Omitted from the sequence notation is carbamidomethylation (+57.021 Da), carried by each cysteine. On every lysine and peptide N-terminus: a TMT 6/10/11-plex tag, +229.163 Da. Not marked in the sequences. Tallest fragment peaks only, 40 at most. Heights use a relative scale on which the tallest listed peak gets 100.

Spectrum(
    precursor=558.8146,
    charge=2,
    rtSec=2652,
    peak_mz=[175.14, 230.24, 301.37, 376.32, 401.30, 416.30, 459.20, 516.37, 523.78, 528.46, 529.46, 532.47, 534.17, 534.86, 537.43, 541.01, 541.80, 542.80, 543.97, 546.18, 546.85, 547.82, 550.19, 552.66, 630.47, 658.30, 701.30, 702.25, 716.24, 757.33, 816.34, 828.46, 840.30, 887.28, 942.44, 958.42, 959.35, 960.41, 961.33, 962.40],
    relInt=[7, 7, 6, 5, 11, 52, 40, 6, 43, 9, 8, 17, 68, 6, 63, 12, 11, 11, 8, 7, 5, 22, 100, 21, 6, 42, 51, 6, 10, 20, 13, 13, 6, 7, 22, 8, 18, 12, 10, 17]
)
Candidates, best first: {"ADLEVANR": 0.99}
Bonds covered: 6 of 7 | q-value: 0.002 | Measured neutral mass: 1115.615 Da | Stretches of unproven order: L3-E4
Explained peaks:
  175.14 y_1
  459.20 y_4
  230.24 y_4²⁺
  701.30 y_6
  816.34 y_7
  416.30 b_2
  658.30 b_4
  757.33 b_5
  828.46 b_6
  942.44 b_7
  702.25 y_6+i

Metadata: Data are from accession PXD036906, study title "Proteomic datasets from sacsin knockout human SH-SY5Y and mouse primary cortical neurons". Organism of origin: Mus musculus. Peptides were produced with trypsin as the protease. Note that fragmentation was by CID. MS2 resolution: low (0.5 m/z tolerance).